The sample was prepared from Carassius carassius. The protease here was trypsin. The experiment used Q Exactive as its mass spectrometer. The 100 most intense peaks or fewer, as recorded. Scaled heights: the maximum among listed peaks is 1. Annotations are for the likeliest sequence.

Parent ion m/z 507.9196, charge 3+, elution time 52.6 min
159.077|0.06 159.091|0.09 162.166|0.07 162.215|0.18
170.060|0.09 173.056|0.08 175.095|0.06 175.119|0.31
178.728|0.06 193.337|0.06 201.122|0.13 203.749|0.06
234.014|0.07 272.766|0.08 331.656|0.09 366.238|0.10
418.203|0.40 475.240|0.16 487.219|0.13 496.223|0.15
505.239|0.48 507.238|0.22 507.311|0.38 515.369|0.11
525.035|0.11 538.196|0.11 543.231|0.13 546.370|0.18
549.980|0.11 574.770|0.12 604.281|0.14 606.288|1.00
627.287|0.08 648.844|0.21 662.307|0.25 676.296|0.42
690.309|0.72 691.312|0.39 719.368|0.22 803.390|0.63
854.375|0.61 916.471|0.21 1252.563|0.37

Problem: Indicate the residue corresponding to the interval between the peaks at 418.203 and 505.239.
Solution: They sit 87.036 apart, and that matches serine (S) (residue mass 87.032).

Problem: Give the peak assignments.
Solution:
- y1, 175.119
- y4, 418.203
- y5, 505.239
- y6, 606.288
- y7, 719.368
- b4, 543.231
- b5, 690.309
- b6, 803.390
- b7, 916.471
- y5-H2O, 487.219
- a5, 662.307
- b5 13C, 691.312

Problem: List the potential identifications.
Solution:
#1 ERPC[+57.0215]FLLTSGGER, 99%

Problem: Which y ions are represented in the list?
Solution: y1, y4, y5, y6 and y7.